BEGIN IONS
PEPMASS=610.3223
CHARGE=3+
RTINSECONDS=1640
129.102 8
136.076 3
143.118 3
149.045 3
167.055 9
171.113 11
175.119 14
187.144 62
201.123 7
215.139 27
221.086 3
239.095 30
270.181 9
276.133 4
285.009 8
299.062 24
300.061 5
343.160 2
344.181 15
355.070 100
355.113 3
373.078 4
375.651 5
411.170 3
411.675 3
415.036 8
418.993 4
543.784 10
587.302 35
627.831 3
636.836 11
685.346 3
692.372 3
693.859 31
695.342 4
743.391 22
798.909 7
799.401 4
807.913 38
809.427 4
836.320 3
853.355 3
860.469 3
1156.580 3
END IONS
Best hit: TLEVNVSGPGSGRESALR - 0.90
Mods: none
Chemical formula: C75H129N25O28
Calculated mass: 1827.9439 Da
Intensity explained: 51%
Source protein: Small ribosomal subunit protein uS11 (rpsK, B8H4F7)
Species: Caulobacter vibrioides
Residues the ladder does not order: T1-L2, G8-R13, E14-L17
What each peak is: 175.119 y1 | 187.144 a2 | 215.139 b2 | 343.160 int(EVN) | 344.181 b3 | 543.784 y11++ | 587.302 y12++ | 627.831 b13++ | 636.836 y13++ | 685.346 y14-NH3++ | 693.859 y14++ | 743.391 b7 | 798.909 y16-H2O++ | 799.401 y16-NH3++ | 807.913 y16++ | 1156.580 y12-NH3

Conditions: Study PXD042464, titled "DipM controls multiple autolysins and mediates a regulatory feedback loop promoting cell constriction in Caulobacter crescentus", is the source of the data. The sample comes from Caulobacter vibrioides. Formaldehyde-crosslinked cells grown in M2G with xylose were lysed (French press, Triton X-100), anti-FLAG magnetic bead pull-down, on-bead trypsin digestion, C18 cleanup, LC-MS/MS on Q Exactive Plus. Recorded for this sample: strain: NA1000 derivative; material: cells; extract: anti-FLAG co-immunoprecipitation after formaldehyde crosslinking. Digested with trypsin. How were the spectra acquired? On Q Exactive Plus, using HCD.